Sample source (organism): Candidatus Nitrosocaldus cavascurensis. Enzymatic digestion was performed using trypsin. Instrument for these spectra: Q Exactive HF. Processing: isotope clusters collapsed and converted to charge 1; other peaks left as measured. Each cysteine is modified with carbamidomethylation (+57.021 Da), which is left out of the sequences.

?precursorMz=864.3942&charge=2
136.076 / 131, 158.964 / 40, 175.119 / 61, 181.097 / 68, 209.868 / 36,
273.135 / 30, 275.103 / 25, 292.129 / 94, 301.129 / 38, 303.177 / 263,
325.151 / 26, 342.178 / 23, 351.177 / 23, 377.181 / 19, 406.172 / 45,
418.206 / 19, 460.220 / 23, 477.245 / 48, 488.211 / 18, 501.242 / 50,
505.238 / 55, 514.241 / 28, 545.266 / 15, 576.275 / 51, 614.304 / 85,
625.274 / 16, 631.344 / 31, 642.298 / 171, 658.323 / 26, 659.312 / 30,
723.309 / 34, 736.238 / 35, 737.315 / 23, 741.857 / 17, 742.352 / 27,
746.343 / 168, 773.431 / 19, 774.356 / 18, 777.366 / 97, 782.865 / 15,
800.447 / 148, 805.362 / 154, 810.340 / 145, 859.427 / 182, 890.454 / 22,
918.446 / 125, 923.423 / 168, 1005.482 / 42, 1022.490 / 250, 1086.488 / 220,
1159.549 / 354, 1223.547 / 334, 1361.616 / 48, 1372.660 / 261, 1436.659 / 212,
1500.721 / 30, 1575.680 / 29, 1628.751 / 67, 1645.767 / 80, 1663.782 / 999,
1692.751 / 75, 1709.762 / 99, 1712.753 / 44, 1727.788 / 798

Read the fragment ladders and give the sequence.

The precursor sits at m/z 864.3942 with charge 2+, so the neutral mass is 1726.774 Da.

From a start of water plus a proton (19.018), the y ions read from the C-terminal end:
y1 175.119: +156.101 = R
y? 303.177: +128.058 = maybe Q, or A + G; order not shown
y? 418.206: +115.029 = D
y? 576.275: +158.069 = maybe A + S, or G + T; order not shown
y? 723.309: +147.034 = M(+15.99)
y? 810.340: +87.031 = S
y? 923.423: +113.083 = L/I
y? 1086.488: +163.065 = Y
y? 1436.659: +350.171 = a stretch that the mass alone does not identify
From the end of the y ladder to the whole peptide (MH+): 291.12 = maybe Q + Y; order not shown

Starting from a proton (1.007), the b series reads from the N-terminus:
b2 292.129: +291.122 = maybe Q + Y; order not shown
b? 406.172: +114.043 = maybe N, or G + G
b? 505.238: +99.066 = V
b? 642.298: +137.060 = H
b? 805.362: +163.064 = Y
b? 918.446: +113.084 = L/I
b? 1005.482: +87.036 = S
b? 1223.547: +218.065 = maybe A + M(+15.99), or M + S; order not shown

From b 1223.547, y 576.275 and the neutral mass: 71.03 = A
From b 1223.547, y 418.206 and the neutral mass: 87.04 = S

Combined: (291.122 Da)(114.043 Da)VHYLSM(ox)ASD(128.058 Da)R. These steps give only the mass of each gap. Read L as L or I.

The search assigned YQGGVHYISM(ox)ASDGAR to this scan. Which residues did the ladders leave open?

The gap of 291.122 is YQ, calculated 291.122.
The gap of 114.043 is GG, calculated 114.043.
The gap of 128.058 is GA, calculated 128.059.
Whole peptide: calculated 1726.773 Da, measured 1726.774.

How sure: high, 99%
Matched peaks:
ion	m/z
immonium Y	136.08
y1	175.12
b2-NH3	275.10
b2	292.13
y3	303.18
int(QGGV)	342.18
int(GGVH)	351.18
b4	406.17
y4	418.21
a5	477.25
b5-NH3	488.21
int(HYIS)	501.24
b5	505.24
y6	576.28
a6	614.30
b6-NH3	625.27
b6	642.30
y7-CH4SO	659.31
y7	723.31
y8-CH4SO	746.34
y15-NH3²⁺	774.36
a7	777.37
y15²⁺	782.87
b7	805.36
y8	810.34
y9-CH4SO	859.43
a8	890.45
b8	918.45
y9	923.42
b9	1005.48
y10-CH4SO	1022.49
y10	1086.49
y11-CH4SO	1159.55
b11	1223.55
y13-H2O	1361.62
y14-CH4SO	1372.66
y14	1436.66
y15-CH4SO	1500.72
precursor	1727.79